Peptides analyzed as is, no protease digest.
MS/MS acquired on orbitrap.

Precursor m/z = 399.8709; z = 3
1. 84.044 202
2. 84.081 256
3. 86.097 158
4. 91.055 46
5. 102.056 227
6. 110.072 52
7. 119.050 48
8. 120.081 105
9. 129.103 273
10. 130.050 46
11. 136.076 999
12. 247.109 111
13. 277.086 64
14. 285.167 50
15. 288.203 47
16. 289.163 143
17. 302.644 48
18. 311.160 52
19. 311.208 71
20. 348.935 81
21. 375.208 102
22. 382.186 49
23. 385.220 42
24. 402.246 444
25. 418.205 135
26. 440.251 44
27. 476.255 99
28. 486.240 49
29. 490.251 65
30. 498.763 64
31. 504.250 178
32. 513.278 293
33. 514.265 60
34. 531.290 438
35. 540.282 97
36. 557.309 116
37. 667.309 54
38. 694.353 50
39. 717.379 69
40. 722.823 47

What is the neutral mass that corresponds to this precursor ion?
1196.591 Da. Working: subtract the proton mass 1.00728 from the m/z, then multiply by 3.

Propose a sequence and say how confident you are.
1. KVM(+15.99)EYENRI (firm, 99%)

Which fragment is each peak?
84.044,imm E-H2O
84.081,imm K-NH3
86.097,imm L/I
102.056,imm E
136.076,imm Y
247.109,internal VM(+15.99)
277.086,internal M(+15.99)E
288.203,y2+
311.208,b3-CH4SO+
375.208,b3+
385.220,y3-NH3+
402.246,y3+
440.251,b4-CH4SO+
476.255,a4+
486.240,b4-H2O+
504.250,b4+
513.278,y4-H2O+
514.265,y4-NH3+
531.290,y4+
667.309,b5+
694.353,y5+

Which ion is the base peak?
The signal at m/z 136.076 is annotated imm Y: the immonium ion of tyrosine.

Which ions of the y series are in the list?
y2, y3, y4 and y5.

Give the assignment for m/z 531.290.
Identity of m/z 531.290: y4+ - the last 4 residues (ENRI), charge 1+.

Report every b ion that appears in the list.
b3, b4 and b5.